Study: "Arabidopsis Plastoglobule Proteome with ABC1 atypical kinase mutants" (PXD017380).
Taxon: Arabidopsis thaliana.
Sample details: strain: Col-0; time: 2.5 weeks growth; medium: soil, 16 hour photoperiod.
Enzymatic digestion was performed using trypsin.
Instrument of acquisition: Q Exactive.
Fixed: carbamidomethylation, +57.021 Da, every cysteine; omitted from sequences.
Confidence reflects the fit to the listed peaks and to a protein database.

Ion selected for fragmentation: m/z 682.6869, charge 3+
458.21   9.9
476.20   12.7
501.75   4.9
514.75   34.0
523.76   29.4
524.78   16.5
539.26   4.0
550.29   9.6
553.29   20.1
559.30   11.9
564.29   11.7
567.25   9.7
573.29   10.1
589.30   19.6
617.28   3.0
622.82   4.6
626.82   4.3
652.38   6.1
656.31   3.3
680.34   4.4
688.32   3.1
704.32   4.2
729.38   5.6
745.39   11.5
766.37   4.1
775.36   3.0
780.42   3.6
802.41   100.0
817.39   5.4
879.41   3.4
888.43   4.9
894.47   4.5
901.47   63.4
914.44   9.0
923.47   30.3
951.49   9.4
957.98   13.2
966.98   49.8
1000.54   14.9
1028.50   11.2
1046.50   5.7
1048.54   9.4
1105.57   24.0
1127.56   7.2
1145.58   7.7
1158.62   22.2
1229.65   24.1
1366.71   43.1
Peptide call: LSGGDHIHAGTVVGK[+27.9949]LEGDR
P(correct): 90%
Runners-up: nothing close
Mods: formylation on K15
Molecular formula: C86H140N28O30
Precursor error: +4.8 ppm
Cleavages seen: 11 of 19
Source protein: Ribulose bisphosphate carboxylase large chain (rbcL, O03042)
Observed mass: 2045.039 Da
Residues whose order the peaks leave open: G3-H6, G10-T11, L16-R20
What each peak is: y7 at 802.41, y8 at 901.47, y19++ at 966.98, y13 at 1366.71, b11-H2O++ at 514.75, y18++ at 923.47, b11++ at 523.76, y12 at 1229.65, y11 at 1158.62, y5 at 589.30, y9 at 1000.54, y19-H2O++ at 957.98, b12-H2O++ at 564.29, y6 at 745.39, b11-H2O at 1028.50, b12++ at 573.29, y4-H2O at 458.21, b6 at 567.25, y18-H2O++ at 914.44, b12 at 1145.58, b12-H2O at 1127.56, b11 at 1046.50, b15++ at 729.38, b8 at 817.39, b9 at 888.43, b13++ at 622.82, b7 at 680.34, a6 at 539.26